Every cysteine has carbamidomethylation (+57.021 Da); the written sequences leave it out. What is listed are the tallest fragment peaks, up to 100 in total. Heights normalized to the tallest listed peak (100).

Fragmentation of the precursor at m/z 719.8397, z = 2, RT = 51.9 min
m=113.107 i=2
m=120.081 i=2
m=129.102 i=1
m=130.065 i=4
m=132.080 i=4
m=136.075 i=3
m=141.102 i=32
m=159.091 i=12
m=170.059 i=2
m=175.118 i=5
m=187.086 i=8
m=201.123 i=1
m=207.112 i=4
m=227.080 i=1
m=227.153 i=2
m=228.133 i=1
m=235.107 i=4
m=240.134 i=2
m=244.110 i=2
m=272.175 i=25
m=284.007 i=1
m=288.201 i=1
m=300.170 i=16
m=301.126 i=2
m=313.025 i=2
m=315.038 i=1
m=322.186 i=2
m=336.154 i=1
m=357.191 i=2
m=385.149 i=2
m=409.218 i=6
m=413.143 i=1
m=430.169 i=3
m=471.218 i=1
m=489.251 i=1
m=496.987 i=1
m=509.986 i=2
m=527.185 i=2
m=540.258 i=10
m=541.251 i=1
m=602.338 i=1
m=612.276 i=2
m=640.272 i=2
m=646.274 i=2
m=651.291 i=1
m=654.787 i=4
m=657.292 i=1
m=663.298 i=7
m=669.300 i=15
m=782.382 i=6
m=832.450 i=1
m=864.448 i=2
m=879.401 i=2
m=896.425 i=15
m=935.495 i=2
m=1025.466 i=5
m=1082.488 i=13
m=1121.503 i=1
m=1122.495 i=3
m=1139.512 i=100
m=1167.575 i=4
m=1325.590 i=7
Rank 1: IWGGENLEMSFR
Probability: 0.80
Lower-ranked matches: IWGGENIEMSFR - 0.20
Mass alone cannot separate the I and L versions.
Peak annotations, assuming the first:
- 120.081: imm. F
- 159.091: imm. W
- 175.118: y1
- 207.112: int. SF-CO
- 228.133: int. NL
- 235.107: int. SF
- 272.175: a2
- 300.170: b2
- 301.126: int. WGG
- 322.186: y2
- 357.191: b3
- 409.218: y3
- 430.169: int. WGGE
- 540.258: y4
- 640.272: b6-NH3
- 651.291: y5-H2O
- 654.787: y11-NH3(2+)
- 657.292: b6
- 663.298: y11(2+)
- 669.300: y5
- 782.382: y6
- 879.401: y7-NH3
- 896.425: y7
- 1025.466: y8
- 1082.488: y9
- 1121.503: y10-H2O
- 1122.495: y10-NH3
- 1139.512: y10
- 1325.590: y11

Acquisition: Origin (species): Homo sapiens. The experiment used HCD for fragmentation.